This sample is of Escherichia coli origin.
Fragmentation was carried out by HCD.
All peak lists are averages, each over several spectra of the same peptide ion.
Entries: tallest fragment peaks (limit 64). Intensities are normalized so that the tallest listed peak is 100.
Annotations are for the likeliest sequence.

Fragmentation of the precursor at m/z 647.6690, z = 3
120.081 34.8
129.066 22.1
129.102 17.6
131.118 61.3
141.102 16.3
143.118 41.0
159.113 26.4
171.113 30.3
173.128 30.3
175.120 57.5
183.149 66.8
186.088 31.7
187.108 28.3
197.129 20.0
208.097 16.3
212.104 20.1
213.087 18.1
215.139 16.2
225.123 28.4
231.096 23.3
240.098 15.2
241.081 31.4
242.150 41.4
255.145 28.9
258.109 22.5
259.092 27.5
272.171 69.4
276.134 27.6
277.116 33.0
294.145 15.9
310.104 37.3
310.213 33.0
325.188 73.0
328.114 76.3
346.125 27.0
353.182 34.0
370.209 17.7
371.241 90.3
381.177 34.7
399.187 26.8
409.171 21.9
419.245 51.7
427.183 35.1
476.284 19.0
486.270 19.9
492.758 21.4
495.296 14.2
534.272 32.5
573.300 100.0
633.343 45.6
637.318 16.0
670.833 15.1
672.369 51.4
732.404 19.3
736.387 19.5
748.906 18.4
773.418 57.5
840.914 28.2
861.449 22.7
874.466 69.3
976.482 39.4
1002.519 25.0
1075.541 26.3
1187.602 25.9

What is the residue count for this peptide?
A total of 18 residues.

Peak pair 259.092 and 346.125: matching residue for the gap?
Spacing 87.033 -> serine (S), residue mass 87.032.

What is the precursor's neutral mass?
1939.985 Da. Working: subtract the proton mass 1.00728 from the m/z, then multiply by 3.

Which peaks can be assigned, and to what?
175.12 = y1 +R; 272.17 = y2 +P; 371.24 = y3 +V; 486.27 = y4 +D; 573.30 = y5 +S; 672.37 = y6 +V; 773.42 = y7 +T; 259.09 = b2 +EE; 346.13 = b3 +S; 255.15 = y2-NH3; 241.08 = b2-H2O; 328.11 = b3-H2O; 231.10 = a2; 310.21 = PLV internal; 399.19 = SDVP internal; 495.30 = PLVGQ internal

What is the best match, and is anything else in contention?
EESLPLVGQQSTVSDVPR
Estimated probability: 0.99